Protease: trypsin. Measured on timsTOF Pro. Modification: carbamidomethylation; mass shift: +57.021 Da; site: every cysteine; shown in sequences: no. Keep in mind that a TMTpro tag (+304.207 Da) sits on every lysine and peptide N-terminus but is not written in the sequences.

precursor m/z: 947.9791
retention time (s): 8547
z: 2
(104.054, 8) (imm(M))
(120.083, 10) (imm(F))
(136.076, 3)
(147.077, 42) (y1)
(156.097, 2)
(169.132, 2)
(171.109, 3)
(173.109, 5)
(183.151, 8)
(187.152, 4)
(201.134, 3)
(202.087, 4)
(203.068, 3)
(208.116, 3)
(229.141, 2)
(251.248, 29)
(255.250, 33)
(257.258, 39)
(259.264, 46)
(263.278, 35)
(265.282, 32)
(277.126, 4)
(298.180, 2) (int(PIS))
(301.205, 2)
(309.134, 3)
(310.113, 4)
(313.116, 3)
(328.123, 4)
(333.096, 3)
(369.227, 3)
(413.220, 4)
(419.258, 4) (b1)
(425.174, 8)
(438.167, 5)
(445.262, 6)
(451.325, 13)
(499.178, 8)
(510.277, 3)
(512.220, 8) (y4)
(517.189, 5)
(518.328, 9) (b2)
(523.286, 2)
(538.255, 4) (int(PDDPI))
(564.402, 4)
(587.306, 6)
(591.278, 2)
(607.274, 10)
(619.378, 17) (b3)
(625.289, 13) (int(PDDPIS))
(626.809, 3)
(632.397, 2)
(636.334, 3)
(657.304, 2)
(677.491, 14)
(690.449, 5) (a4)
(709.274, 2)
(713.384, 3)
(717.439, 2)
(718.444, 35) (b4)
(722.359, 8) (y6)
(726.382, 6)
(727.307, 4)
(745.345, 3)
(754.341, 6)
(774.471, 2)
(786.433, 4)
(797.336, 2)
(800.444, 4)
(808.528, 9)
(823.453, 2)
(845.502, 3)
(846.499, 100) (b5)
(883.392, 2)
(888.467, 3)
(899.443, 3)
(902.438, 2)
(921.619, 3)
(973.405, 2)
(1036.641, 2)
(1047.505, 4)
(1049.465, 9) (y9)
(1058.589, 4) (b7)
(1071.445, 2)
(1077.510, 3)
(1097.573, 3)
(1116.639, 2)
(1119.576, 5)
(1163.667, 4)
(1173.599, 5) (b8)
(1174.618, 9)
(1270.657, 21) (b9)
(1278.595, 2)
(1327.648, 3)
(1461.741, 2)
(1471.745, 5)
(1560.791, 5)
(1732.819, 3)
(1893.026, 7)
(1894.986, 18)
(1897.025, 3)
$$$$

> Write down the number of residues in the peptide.
14 residues.

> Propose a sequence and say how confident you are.
NVTVQPDDPISFMQ
Probability: 99%

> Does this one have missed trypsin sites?
No missed sites.

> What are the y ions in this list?
y1, y4, y6 and y9.

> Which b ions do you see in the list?
b1, b2, b3, b4, b5, b7, b8 and b9.

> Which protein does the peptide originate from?
Coatomer subunit beta (Copb1, A0A8C2MCC1), residues 662 to 675; it is shared, with other genes numbering 1.